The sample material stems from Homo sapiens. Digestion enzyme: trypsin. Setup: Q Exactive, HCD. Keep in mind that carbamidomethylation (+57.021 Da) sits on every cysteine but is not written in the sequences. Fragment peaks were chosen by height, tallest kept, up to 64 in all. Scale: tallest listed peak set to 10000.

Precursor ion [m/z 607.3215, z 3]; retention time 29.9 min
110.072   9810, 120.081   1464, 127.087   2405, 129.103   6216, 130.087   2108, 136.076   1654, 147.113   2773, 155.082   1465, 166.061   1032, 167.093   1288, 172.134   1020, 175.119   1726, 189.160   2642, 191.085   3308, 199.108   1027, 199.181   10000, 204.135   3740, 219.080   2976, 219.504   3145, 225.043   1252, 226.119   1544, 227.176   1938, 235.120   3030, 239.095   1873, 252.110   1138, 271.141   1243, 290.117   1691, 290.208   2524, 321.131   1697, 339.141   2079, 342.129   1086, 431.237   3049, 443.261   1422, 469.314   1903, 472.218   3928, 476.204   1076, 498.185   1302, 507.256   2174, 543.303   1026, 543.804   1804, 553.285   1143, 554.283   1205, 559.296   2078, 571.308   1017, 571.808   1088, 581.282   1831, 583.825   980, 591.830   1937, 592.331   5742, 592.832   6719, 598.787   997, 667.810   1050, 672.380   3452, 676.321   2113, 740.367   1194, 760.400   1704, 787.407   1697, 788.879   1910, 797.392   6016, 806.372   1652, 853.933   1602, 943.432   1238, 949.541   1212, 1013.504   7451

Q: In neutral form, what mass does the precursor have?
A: 1818.943 Da, found by subtracting 1.00728 from the m/z and multiplying the difference by 3.

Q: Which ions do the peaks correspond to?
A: 175.12 (y1); 431.24 (y4); 559.30 (y5); 672.38 (y6); 787.41 (y7); 1013.50 (y9); 507.26 (y9^2); 676.32 (y12^2); 797.39 (y13^2); 853.93 (y14^2); 227.18 (b2); 469.31 (b3); 667.81 (y12-NH3^2); 788.88 (y13-NH3^2); 199.18 (a2); 271.14 (internal QAA); 321.13 (internal SNH-H2O); 339.14 (internal SNH); 342.13 (internal PED); 443.26 (internal LK(+114.04)S); 581.28 (internal K(+114.04)SNH); 110.07 (immonium H)

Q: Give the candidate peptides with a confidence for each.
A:
* LLK(+114.04)SNHPEDLQAANR (confidence 0.99)

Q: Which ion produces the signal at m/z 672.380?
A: m/z 672.380 is labelled y6, which refers to the last 6 residues (LQAANR), charge 1+.

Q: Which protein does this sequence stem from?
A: ADP-ribosylation factor-binding protein GGA2 (GGA2, Q9UJY4), residues 198 to 212.

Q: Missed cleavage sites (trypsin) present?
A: Zero.

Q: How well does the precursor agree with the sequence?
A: Calculation gives m/z 607.3185, hence an error of +4.9 ppm.